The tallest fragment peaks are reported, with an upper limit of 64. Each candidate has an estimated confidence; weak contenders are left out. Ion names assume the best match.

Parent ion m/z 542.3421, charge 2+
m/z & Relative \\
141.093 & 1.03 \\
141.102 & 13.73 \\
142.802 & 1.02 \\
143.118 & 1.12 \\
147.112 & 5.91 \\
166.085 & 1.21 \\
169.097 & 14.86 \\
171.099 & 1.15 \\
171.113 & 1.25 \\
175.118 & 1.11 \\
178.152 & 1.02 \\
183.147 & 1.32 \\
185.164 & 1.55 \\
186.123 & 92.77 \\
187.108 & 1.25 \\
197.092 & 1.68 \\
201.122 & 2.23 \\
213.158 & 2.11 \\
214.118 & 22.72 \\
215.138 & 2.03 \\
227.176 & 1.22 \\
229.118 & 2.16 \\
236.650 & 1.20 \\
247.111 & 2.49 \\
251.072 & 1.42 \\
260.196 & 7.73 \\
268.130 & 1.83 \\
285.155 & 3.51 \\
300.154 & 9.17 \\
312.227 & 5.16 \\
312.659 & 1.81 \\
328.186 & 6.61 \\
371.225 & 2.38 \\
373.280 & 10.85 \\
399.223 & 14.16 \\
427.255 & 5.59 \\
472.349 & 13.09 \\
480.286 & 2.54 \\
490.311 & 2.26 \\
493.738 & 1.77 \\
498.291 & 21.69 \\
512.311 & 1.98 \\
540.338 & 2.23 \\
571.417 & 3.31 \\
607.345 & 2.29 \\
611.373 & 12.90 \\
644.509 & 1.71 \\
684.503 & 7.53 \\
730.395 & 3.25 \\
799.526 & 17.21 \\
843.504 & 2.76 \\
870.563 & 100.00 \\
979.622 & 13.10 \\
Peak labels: int. VA-CO 143.118, y1 147.112, int. VA 171.113, int. LV-CO 185.164, a2 186.123, b2-NH3 197.092, int. DL-CO 201.122, int. LV 213.158, b2 214.118, int. IL 227.176, int. DL 229.118, y2 260.196, b3-NH3 268.130, b3 285.155, int. ADL 300.154, int. LVV 312.227, int. DLV 328.186, y3 373.280, int. VADL 399.223, int. DLVV 427.255, y4 472.349, y5 571.417, y6 684.503, y7 799.526, y8 870.563
Best candidate: NVADLVVILK [very high]
Mass error: -0.3 ppm; Explained intensity: 74%; Backbone bonds with an ion: 8 of 9; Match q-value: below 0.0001; Protein: Interleukin enhancer-binding factor 2 (ILF2, Q12905); Protein's organism: Homo sapiens; Specificity: one end was not made by the enzyme

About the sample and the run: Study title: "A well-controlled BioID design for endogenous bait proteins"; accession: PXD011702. The sample derives from Homo sapiens. The proteins had been digested by trypsin. MS instrument: Q Exactive. Peaks come from MaxQuant's processed lists, in which most multiply charged fragments are given as 1+.